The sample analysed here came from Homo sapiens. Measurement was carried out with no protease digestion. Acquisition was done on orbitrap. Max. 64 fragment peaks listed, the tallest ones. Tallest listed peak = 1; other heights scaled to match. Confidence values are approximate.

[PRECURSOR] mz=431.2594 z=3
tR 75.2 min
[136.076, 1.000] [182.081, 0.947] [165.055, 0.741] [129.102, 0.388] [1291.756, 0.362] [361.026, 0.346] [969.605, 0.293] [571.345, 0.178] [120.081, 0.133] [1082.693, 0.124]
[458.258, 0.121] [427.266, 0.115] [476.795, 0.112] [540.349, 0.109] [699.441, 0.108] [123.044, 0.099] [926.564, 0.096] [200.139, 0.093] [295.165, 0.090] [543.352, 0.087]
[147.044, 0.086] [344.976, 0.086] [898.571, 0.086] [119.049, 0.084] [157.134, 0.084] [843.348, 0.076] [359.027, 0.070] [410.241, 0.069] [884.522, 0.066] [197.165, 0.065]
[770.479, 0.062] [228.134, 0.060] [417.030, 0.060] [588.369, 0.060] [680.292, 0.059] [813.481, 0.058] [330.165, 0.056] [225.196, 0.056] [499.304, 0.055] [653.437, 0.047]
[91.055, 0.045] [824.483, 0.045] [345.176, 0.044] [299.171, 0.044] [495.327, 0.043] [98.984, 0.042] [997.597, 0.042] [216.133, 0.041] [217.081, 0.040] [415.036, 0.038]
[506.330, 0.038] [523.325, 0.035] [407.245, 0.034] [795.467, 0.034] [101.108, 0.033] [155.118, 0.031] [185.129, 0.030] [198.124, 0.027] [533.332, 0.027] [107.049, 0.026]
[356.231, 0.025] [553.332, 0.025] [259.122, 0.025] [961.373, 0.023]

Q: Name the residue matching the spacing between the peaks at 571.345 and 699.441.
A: Difference 128.096, in line with lysine (K) (residue mass 128.095).

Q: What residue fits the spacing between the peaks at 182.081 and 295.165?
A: The gap comes to 113.084. The residue that fits is leucine or isoleucine (L/I), residue mass 113.084.

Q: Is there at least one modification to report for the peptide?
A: No modification to report.

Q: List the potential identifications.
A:
  KSEILKNLALY (confidence 0.99)

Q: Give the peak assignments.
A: y1 (182.08); y2 (295.17); b2 (216.13); b3 (345.18); b4 (458.26); b5 (571.35); b6 (699.44); b7 (813.48); b7^2 (407.25); b8 (926.56); b9 (997.60); b9^2 (499.30); b2-H2O (198.12); b5-H2O (553.33); b7-H2O (795.47); a1 (101.11); a5 (543.35); a8 (898.57); a9 (969.61); parent (1291.76); int(NLA) (299.17); int(SEI) (330.17); int(LKN) (356.23); int(KNLA) (427.27); immonium Y (136.08)

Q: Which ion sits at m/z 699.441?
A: What appears at m/z 699.441 is b6, namely the first 6 residues (KSEILK), charge 1+.

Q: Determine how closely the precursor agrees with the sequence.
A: The calculated value is m/z 431.2589, and the resulting error is +1.3 ppm.

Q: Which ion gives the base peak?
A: mz=136.076; ion=immonium Y; description=the immonium ion of tyrosine